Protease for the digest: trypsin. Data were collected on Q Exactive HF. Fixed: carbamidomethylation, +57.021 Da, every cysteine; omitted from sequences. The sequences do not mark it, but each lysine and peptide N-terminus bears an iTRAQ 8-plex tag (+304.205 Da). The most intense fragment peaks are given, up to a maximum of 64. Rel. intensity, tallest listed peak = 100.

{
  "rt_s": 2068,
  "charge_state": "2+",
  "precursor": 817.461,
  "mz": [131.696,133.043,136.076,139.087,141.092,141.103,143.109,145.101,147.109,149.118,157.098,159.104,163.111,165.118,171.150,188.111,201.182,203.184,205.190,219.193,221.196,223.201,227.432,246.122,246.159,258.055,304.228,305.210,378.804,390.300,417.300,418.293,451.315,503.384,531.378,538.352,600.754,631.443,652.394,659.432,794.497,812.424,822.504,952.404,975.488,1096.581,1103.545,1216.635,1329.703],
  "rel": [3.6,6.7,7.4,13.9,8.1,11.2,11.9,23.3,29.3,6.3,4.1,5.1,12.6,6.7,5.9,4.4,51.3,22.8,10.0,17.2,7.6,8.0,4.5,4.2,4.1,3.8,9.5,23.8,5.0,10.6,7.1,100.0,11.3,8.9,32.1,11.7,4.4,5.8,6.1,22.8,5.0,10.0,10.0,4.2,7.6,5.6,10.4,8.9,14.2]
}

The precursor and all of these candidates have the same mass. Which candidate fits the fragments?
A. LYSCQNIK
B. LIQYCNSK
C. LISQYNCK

Answer: B, LIQYCNSK. Compare the matched b and y ions: 3 for A, 12 for B and 5 for C.

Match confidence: 99%
Fragment annotation:
451.315 → y1
538.352 → y2
652.394 → y3
812.424 → y4
975.488 → y5
1103.545 → y6
1216.635 → y7
418.293 → b1
531.378 → b2
659.432 → b3
822.504 → b4
1096.581 → b6
390.300 → a1
503.384 → a2
631.443 → a3
133.043 → Imm-C(cam)
136.076 → Imm-Y